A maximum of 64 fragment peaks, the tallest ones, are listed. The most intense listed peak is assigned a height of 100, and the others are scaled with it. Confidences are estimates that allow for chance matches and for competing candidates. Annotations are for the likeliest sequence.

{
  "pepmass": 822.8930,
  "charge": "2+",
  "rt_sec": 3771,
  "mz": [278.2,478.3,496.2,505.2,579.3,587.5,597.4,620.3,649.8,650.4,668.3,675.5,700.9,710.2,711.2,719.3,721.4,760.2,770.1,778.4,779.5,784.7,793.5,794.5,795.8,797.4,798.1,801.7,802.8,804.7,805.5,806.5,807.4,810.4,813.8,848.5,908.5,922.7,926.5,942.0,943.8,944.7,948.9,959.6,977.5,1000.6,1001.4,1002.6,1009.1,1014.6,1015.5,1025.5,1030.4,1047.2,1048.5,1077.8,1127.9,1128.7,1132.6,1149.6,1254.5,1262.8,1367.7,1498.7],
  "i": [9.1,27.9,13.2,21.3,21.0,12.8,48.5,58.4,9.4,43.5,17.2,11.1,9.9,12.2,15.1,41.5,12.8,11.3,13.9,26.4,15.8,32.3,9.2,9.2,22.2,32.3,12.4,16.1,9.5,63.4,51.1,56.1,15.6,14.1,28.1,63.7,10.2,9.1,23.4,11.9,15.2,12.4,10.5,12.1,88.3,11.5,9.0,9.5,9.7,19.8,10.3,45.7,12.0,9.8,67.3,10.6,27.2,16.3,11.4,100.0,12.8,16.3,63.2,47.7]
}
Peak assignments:
y2 or b3-H2O	278.2
b5-H2O	478.3
b5	496.2
y4	505.2
b6-H2O	579.3
b6	597.4
y5	620.3
b7-H2O	650.4
b7	668.3
y12++	675.5
y6	719.3
b8	797.4
precursor-H2O++	813.8
y7	848.5
b9-H2O	908.5
b9	926.5
y8	977.5
b10	1025.5
y9	1048.5
y10	1149.6
b12	1254.5
y11	1262.8
b13	1367.7
b14	1498.7
Sequence: [-17.0265]-QPSSLTAEEVDNIMK
P(correct): 0.99
Lower-ranked matches: none
Molecular formula: C69H113N17O27S | Theoretical neutral mass: 1643.7713 Da | Intensity explained: 57% | Bond coverage: 12 of 14

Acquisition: The sample: run type: fraction series; organism: Methanosaeta and Candidatus Velamenicoccus archaeovorus (enrichment culture); material: cells; medium: methanogenic medium with limonene as carbon source; extract: 10 000 S pellet (10kS cells); fraction: gel slice 10. Digestion: trypsin. Data were collected with CID fragmentation on LTQ Orbitrap Velos. Expect fragment mass errors of up to 0.5 m/z.